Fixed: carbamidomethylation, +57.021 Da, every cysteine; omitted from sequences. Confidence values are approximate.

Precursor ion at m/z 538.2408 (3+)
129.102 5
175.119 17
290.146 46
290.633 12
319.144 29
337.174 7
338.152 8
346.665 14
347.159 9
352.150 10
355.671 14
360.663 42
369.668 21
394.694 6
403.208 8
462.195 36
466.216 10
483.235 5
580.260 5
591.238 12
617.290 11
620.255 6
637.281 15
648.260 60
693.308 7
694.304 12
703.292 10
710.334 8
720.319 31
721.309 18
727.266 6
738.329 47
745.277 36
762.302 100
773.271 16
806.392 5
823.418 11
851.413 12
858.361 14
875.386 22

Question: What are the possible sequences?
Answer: (+42.01)-RHEN(+0.98)GTINGEGDDR (strong)

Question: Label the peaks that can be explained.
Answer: y7 (762.302) | y6 (648.260) | b6 (738.329) | y2 (290.146) | b6-18^2 (360.663) | y7-17 (745.277) | y4 (462.195) | b6-18 (720.319) | b5^2 (319.144) | y8 (875.386) | b6^2 (369.668) | b6-17 (721.309) | y1 (175.119) | b5 (637.281) | y8-17 (858.361) | y5 (591.238) | b4^2 (290.633) | b7 (851.413) | a7 (823.418) | a6 (710.334) | b5-17 (620.255) | b4 (580.260) | b8^2 (483.235)

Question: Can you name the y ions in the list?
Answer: y1, y2, y4, y5, y6, y7 and y8.

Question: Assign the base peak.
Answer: m/z 762.302 is due to y7, that is, the last 7 residues (NGEGDDR), charge 1+.